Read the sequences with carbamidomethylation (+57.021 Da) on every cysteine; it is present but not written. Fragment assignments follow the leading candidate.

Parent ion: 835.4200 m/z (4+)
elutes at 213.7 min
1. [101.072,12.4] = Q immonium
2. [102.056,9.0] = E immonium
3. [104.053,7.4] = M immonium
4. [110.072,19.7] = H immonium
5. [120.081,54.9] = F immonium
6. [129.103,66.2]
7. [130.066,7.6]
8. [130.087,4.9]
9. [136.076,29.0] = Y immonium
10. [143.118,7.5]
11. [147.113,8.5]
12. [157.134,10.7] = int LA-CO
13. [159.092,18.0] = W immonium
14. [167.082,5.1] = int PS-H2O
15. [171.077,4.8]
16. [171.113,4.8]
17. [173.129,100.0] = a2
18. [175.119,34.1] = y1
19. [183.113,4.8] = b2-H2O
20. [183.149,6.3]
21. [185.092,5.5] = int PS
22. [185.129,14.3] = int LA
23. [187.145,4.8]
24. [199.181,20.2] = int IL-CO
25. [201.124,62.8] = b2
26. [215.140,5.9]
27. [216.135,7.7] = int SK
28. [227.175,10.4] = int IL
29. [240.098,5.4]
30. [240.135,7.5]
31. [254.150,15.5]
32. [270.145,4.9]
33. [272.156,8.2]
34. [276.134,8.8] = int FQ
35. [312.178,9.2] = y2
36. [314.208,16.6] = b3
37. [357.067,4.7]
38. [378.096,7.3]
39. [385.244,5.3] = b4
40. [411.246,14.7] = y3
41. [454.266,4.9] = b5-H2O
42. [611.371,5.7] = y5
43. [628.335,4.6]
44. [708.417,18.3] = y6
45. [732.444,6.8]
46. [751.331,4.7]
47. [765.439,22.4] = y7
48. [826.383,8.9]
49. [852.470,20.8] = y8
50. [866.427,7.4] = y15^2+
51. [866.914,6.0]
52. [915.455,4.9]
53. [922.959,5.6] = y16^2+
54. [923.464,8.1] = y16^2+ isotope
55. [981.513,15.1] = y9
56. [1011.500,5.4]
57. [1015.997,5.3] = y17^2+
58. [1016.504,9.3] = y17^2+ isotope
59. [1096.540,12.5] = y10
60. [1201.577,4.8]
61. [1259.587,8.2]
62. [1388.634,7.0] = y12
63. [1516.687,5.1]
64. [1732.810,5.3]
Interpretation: SILASLSTFQQMWISKQEYDESGPSIVHR at M+1
Estimated confidence: probable
Alternatives: n/a
Elemental formula: C148H229N39O47S; Calculated monoisotopic mass: 3336.6449 Da; Matched intensity: 72%; Backbone bonds with an ion: 16 of 28; Measured neutral mass: 3337.651 Da (M+1 peak); Stretches of unproven order: S1-I2, S5-M12, S15-Q17, E18-Y19, S25-I26

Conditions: Sample species: Homo sapiens. Recorded for this sample: material: peripheral blood mononuclear cells; treatment: inflammatory stimulation plus dexamethasone; extract: nuclear proteins; method: Q Exactive LC-MS/MS. The fragments were produced by HCD.